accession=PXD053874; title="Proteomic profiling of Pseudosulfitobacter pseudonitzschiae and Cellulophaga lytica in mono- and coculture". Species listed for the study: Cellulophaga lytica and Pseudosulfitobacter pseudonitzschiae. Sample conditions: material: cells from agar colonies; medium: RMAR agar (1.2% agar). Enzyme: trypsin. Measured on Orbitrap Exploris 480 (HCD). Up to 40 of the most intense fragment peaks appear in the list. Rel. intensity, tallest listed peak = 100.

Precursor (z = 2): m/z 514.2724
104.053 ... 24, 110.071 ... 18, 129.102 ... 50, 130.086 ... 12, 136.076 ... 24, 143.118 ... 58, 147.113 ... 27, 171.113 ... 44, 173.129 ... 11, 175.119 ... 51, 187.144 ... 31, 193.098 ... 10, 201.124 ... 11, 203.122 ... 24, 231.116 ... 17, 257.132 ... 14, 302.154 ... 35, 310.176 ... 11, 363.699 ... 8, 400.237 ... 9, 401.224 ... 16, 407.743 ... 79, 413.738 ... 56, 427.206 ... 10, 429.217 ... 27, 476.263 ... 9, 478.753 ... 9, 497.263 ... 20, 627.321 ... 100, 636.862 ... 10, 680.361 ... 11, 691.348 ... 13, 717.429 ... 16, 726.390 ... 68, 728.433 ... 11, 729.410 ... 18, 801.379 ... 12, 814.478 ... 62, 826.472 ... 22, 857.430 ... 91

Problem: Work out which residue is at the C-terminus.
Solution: Arginine, i.e. R.

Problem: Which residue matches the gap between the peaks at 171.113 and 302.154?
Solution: The spacing of 131.041 matches methionine (M), whose residue mass is 131.040.

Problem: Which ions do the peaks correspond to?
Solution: 104.05 (imm. M); 110.07 (imm. H); 143.12 (a2); 171.11 (b2); 173.13 (internal IS-CO); 175.12 (y1); 201.12 (internal IS); 203.12 (internal VM-CO); 231.12 (internal VM); 302.15 (b3); 363.70 (y6++); 401.22 (b4); 427.21 (y3); 429.22 (y7++); 478.75 (y8++); 627.32 (y5); 726.39 (y6); 857.43 (y7)

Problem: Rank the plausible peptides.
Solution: AVMVISHDR
Probability correct: 0.99

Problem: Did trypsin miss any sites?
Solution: Count: 0.

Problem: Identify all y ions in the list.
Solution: y1, y3, y5, y6, y7 and y8.